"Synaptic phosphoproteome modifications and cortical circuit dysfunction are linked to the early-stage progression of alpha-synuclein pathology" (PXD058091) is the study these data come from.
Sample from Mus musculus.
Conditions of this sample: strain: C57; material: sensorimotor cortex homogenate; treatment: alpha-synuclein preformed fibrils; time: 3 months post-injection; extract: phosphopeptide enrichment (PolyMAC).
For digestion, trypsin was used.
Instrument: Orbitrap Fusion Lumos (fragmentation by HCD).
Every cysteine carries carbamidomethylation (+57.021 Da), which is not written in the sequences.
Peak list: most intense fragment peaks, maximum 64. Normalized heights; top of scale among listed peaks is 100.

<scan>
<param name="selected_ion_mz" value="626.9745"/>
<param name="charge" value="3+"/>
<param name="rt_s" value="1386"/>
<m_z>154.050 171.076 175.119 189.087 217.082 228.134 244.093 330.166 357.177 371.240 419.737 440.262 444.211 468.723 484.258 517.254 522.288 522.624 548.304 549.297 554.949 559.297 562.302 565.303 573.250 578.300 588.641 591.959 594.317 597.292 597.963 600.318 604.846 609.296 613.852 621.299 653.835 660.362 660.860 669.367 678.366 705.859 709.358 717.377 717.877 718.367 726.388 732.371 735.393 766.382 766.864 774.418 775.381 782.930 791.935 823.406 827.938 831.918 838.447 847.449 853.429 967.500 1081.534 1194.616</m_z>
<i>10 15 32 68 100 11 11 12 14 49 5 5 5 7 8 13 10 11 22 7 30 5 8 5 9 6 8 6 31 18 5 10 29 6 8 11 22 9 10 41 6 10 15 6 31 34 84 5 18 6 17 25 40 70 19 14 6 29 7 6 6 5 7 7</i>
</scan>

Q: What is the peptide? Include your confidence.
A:
1) SELNEIKENQRS(+79.97)PVR: 0.99

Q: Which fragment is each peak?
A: y1 = 175.12; a2 = 189.09; b2 = 217.08; int. LN = 228.13; int. NE = 244.09; b3 = 330.17; int. ELN = 357.18; y3 = 371.24; y7-H3PO4++ = 419.74; y4-H3PO4 = 440.26; b4 = 444.21; y7++ = 468.72; y8-H3PO4++ = 484.26; y12+++ = 517.25; y9-H3PO4++ = 548.30; y13+++ = 554.95; b5 = 573.25; precursor-H3PO4+++ = 594.32; y9++ = 597.29; y14+++ = 597.96; y10-H3PO4++ = 604.85; precursor-NH3+++ = 621.30; y10++ = 653.84; y11-H3PO4++ = 669.37; y11-H2O++ = 709.36; y12-H3PO4++ = 726.39; y12-NH3++ = 766.86; y12++ = 775.38; y13-H3PO4++ = 782.93; y13-NH3++ = 823.41; y13++ = 831.92; y14-H3PO4++ = 847.45; y8-H3PO4 = 967.50